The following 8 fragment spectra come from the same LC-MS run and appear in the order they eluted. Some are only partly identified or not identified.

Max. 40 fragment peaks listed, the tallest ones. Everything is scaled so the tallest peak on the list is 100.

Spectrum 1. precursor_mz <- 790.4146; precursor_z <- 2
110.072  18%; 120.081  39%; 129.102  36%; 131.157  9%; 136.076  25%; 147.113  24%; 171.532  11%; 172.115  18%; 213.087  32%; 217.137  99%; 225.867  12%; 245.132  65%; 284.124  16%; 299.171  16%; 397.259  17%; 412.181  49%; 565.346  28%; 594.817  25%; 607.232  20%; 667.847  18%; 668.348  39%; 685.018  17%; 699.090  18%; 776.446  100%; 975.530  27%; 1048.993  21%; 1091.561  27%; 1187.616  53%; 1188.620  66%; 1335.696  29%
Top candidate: MIFPDAQPNPAHLK selected as M+1
Match confidence: 99%
Other possibilities: none found
Elemental formula: C72H111N19O19S | Monoisotopic mass: 1577.8024 Da | Bonds covered: 7 of 13 | Protein's organism: Anaerostipes caccae | Precursor neutral mass: 1578.815 Da (M+1 peak)
Peaks accounted for: 147.113 = y1; 397.259 = y3; 565.346 = y5; 776.446 = y7; 975.530 = y9; 1187.616 = y11; 667.847 = y12 2+; 245.132 = b2; 129.102 = y1-H2O; 217.137 = a2; 213.087 = int. PD; 284.124 = int. PDA; 412.181 = int. PDAQ; 110.072 = imm(H); 120.081 = imm(F); 668.348 = y12 2+ 13C; 1188.620 = y11 13C

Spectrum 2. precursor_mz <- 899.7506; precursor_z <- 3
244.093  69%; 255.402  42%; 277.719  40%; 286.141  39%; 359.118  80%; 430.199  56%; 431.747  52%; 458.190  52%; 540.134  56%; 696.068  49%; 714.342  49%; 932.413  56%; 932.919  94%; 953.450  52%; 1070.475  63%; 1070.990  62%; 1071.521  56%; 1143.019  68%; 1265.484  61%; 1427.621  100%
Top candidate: DGADVVYIHVEAPDEMGHQGSVENK selected as M+1
Match confidence: 90%
Other possibilities: none found
Elemental formula: C114H174N32O42S | Monoisotopic mass: 2695.2184 Da | Bonds covered: 6 of 24 | Protein's organism: Anaerostipes caccae | Precursor neutral mass: 2696.230 Da (M+1 peak)
Peaks accounted for: 1427.621 = y13; 932.413 = y17 2+; 1070.475 = y19 2+; 244.093 = b3; 359.118 = b4; 458.190 = b5; 286.141 = int. ADV; 932.919 = y17 2+ 13C

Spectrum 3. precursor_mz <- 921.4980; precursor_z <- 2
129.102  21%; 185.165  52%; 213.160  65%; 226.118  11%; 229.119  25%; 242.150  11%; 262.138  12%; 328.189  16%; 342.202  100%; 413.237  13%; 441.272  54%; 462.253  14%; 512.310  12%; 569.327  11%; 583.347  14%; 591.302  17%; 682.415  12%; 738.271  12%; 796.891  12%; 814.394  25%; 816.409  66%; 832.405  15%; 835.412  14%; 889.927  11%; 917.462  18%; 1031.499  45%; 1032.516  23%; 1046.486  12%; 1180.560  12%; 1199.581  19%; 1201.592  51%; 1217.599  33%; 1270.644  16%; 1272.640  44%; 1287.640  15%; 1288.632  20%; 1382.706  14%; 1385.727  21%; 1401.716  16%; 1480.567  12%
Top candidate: no peptide assigned
Precursor neutral mass: 1840.981 Da

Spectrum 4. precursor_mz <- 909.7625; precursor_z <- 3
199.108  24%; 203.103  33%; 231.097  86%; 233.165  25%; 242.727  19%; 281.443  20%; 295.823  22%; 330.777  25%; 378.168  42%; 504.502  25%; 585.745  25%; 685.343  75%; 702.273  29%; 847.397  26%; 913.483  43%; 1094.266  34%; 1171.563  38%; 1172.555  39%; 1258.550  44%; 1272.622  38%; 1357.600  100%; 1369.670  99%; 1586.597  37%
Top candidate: TEFLFM(ox)DRDSVPTEEEQFKAYK selected as M+1
Match confidence: 90%
Other possibilities: none found
Elemental formula: C122H180N28O41S | Monoisotopic mass: 2725.2581 Da | Bonds covered: 7 of 21 | Protein's organism: Anaerostipes caccae | Precursor neutral mass: 2726.266 Da (M+1 peak)
Peaks accounted for: 913.483 = y7; 1171.563 = y9; 1272.622 = y10; 1369.670 = y11; 685.343 = y11 2+; 231.097 = b2; 378.168 = b3; 1258.550 = b10; 1357.600 = b11; 203.103 = a2; 199.108 = int. PT

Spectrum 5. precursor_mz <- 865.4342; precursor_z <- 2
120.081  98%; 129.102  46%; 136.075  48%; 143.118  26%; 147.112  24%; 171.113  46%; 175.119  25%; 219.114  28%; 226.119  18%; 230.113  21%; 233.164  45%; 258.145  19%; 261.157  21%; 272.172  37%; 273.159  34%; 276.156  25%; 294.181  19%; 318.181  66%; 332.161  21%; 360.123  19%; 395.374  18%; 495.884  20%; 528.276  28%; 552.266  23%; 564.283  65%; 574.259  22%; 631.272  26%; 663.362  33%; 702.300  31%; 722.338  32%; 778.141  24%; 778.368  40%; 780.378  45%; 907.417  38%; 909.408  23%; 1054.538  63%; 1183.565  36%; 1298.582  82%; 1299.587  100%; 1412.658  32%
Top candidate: VAFLDEYLDVC(cam)KEK selected as M+1
Match confidence: 99%
Other possibilities: none found
Elemental formula: C78H121N17O25S | Monoisotopic mass: 1727.8440 Da | Bonds covered: 10 of 13 | Protein's organism: Anaerostipes caccae | Precursor neutral mass: 1728.854 Da (M+1 peak)
Peaks accounted for: 147.112 = y1; 276.156 = y2; 564.283 = y4; 663.362 = y5; 778.368 = y6; 1054.538 = y8; 1183.565 = y9; 1298.582 = y10; 171.113 = b2; 318.181 = b3; 129.102 = y1-H2O; 258.145 = y2-H2O; 528.276 = b5-H2O; 143.118 = a2; 219.114 = int. AF; 233.164 = int. FL-CO; 261.157 = int. FL; 120.081 = imm(F); 136.075 = imm(Y); 1299.587 = y10 13C

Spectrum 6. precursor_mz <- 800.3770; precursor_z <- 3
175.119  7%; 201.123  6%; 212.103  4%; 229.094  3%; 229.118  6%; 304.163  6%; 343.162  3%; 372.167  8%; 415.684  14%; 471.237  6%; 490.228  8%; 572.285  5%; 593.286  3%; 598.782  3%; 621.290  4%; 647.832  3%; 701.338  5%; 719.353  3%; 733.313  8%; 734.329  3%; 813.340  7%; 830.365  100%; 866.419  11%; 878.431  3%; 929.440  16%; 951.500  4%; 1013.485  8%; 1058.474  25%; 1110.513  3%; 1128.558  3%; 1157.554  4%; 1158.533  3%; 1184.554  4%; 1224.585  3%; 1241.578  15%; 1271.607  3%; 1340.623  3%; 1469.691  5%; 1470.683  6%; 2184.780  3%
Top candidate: YAHVTFFFNGGVEVPNEGEER selected as M+1
Match confidence: 99%
Other possibilities: none found
Elemental formula: C109H152N28O34 | Monoisotopic mass: 2397.1026 Da | Bonds covered: 16 of 20 | Protein's organism: Anaerostipes caccae | Precursor neutral mass: 2398.109 Da (M+1 peak)
Peaks accounted for: 175.119 = y1; 304.163 = y2; 490.228 = y4; 733.313 = y6; 830.365 = y7; 415.684 = y7 2+; 929.440 = y8; 1058.474 = y9; 1157.554 = y10; 1271.607 = y12; 372.167 = b3; 471.237 = b4; 572.285 = b5; 719.353 = b6; 866.419 = b7; 1013.485 = b8; 1184.554 = b10; 1241.578 = b11; 621.290 = b11 2+; 1469.691 = b13; 813.340 = y7-NH3; 598.782 = y11-H2O 2+; 701.338 = b6-H2O; 1110.513 = b9-NH3; 201.123 = int. VT; 212.103 = int. PN; 229.094 = int. NGG; 229.118 = int. VE; 343.162 = int. GGVE; 1470.683 = b13 13C

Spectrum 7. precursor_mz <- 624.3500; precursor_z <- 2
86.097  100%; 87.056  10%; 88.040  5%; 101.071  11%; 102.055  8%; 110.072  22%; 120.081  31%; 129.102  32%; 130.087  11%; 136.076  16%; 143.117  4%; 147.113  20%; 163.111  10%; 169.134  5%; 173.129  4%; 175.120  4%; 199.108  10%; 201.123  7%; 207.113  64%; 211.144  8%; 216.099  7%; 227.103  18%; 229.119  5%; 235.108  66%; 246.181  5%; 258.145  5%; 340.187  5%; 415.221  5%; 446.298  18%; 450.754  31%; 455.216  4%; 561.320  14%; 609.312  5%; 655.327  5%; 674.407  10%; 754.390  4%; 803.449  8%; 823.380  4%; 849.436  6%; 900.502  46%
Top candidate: SFLPEIN(deam)SLVK
Match confidence: 99%
Other possibilities: none found
Elemental formula: C58H94N12O18 | Monoisotopic mass: 1246.6809 Da | Bonds covered: 8 of 10 | Protein's organism: Anaerostipes caccae | Precursor neutral mass: 1246.685 Da
Peaks accounted for: 147.113 = y1; 246.181 = y2; 446.298 = y4; 561.320 = y5; 674.407 = y6; 803.449 = y7; 900.502 = y8; 450.754 = y8 2+; 235.108 = b2; 129.102 = y1-H2O; 130.087 = y1-NH3; 207.113 = a2; 173.129 = int. SL-CO; 199.108 = int. PE-CO; 201.123 = int. SL; 211.144 = int. LP; 227.103 = int. PE; 229.119 = int. IN(deam); 340.187 = int. LPE; 415.221 = int. N(deam)SLV; 455.216 = int. PEIN(deam); 655.327 = int. PEIN(deam)SL; 86.097 = imm(L/I); 102.055 = imm(E); 120.081 = imm(F)

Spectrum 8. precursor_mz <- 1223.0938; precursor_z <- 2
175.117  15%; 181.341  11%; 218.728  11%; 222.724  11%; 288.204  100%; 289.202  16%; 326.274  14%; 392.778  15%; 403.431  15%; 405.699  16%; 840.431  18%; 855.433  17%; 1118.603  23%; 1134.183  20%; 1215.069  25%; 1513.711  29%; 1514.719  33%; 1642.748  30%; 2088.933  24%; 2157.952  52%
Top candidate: NKISEMVEYMHNLHSEVDIR selected as M+1
Match confidence: 90%
Other possibilities: none found
Elemental formula: C104H166N30O34S2 | Monoisotopic mass: 2443.1624 Da | Bonds covered: 6 of 19 | Protein's organism: Anaerostipes caccae | Precursor neutral mass: 2444.173 Da (M+1 peak)
Peaks accounted for: 175.117 = y1; 288.204 = y2; 855.433 = y7; 1513.711 = y12; 1642.748 = y13; 2088.933 = y17; 1514.719 = y12 13C

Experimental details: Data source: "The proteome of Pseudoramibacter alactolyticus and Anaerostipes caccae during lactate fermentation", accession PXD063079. Species listed for the study: Anaerostipes caccae and Pseudoramibacter alactolyticus. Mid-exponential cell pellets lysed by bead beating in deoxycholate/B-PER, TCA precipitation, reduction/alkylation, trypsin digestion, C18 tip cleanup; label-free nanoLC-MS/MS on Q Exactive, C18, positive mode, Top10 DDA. The sample: material: cells; time: mid-exponential phase. Digestion enzyme: trypsin. These are HCD spectra acquired on Q Exactive.